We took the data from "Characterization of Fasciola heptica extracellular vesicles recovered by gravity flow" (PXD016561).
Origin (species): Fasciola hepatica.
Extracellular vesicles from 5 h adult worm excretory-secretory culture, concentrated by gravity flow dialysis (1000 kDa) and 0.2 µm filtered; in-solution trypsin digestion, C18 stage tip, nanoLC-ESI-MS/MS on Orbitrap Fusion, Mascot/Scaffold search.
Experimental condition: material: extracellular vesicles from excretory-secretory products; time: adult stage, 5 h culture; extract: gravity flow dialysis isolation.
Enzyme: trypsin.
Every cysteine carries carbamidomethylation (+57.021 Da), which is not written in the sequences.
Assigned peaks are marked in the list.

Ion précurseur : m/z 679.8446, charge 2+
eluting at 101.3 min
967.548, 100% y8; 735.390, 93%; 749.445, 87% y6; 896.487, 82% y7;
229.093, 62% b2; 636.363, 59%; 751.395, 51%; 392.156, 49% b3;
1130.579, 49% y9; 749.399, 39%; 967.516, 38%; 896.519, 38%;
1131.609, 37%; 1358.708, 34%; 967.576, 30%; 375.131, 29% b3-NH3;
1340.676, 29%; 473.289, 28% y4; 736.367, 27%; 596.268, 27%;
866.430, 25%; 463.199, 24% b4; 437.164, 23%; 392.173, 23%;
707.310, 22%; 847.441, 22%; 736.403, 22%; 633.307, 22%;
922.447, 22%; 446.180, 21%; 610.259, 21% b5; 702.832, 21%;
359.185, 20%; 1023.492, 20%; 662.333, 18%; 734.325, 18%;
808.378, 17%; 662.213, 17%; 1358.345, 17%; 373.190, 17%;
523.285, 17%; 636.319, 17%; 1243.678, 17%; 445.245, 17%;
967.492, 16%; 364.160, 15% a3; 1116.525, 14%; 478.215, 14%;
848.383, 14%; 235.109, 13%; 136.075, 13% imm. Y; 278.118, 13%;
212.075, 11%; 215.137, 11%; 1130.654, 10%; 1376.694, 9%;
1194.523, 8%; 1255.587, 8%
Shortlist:
  NNYAFLYANIR [0.99]
PTMs: none; Molecular formula: C63H91N17O17; Explained intensity: 34%; Backbone bonds with an ion: 5 of 10; From protein: Uncharacterized protein (D915_004302, A0A4E0RF41); Protein positions: 106-116; Neutral mass: 1357.675 Da